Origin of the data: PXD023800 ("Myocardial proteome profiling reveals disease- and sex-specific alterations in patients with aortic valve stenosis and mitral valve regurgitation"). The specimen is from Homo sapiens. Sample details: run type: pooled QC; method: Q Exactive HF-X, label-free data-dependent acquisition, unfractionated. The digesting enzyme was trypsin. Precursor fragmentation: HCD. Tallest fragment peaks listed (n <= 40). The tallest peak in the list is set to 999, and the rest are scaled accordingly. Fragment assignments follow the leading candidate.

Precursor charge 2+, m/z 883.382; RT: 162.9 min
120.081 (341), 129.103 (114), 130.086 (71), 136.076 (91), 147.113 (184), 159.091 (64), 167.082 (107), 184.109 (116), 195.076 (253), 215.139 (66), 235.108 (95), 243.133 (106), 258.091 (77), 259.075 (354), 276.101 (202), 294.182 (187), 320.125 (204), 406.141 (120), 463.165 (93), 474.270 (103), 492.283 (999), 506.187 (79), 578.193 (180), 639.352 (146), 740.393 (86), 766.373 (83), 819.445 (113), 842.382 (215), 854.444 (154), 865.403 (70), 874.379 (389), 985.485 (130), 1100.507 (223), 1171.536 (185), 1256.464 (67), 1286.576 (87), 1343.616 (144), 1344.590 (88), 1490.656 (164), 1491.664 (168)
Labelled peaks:
147.113: y1 +K
294.182: y2 +F
492.283: y4 +PT
639.352: y5 +F
740.393: y6 +T
854.444: y7 +N
985.485: y8 +M
1100.507: y9 +D
1171.536: y10 +A
1286.576: y11 +N[+0.9840]
1490.656: y13 +FG
276.101: b2 +QM[+15.9949]
129.103: y1-18
130.086: y1-17
474.270: y4-18
258.091: b2-18
259.075: b2-17
406.141: b3-17
463.165: b4-17
578.193: b5-17
1256.464: b11-18
874.379: p-18(2+)
320.125: int. FGN[+0.9840]
120.081: imm F
1491.664: y13 isotope
Top candidate: QM[+15.9949]FGN[+0.9840]ADMNTFPTFK
Assignment confidence: almost certain
Modifications: oxidation on M2 and deamidation on N5
Theoretical neutral mass: 1764.7487 Da
Matched intensity: 75%
Bond coverage: 11 of 14
Protein match: ATP synthase peripheral stalk subunit F6, mitochondrial (ATP5PF, P18859)
Precursor neutral mass: 1764.749 Da